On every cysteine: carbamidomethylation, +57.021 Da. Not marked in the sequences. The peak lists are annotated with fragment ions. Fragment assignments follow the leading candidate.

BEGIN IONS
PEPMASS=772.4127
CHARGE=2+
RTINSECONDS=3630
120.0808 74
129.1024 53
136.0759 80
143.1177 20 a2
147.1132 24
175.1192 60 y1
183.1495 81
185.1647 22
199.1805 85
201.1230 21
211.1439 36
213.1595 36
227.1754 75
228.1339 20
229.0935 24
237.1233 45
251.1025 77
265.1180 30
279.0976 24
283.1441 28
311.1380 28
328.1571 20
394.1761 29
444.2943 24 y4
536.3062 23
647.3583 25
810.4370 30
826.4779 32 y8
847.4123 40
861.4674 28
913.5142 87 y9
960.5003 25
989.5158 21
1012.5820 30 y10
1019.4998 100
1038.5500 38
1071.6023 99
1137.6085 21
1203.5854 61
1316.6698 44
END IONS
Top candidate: LGVDM(+15.99)VSGPLDIGVR [high, 90%]
PTMs: oxidation on M5 | Explained intensity: 15% | Bonds covered: 5 of 14 | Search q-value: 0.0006 | Order taken from the database: L1-M5, G8-D11, I12-V14
Looks chimeric with: LLLGGEITAEELER [z=2] - b2 227.18, y7 847.41, y8 960.50, y11 1203.59, y12 1316.67

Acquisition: Sample conditions: organism: Metallosphaera javensis; material: whole cells; treatment: none (host monoculture). Enzymatic digestion was performed using trypsin. Precursors were fragmented using HCD; instrument: Orbitrap Exploris 480.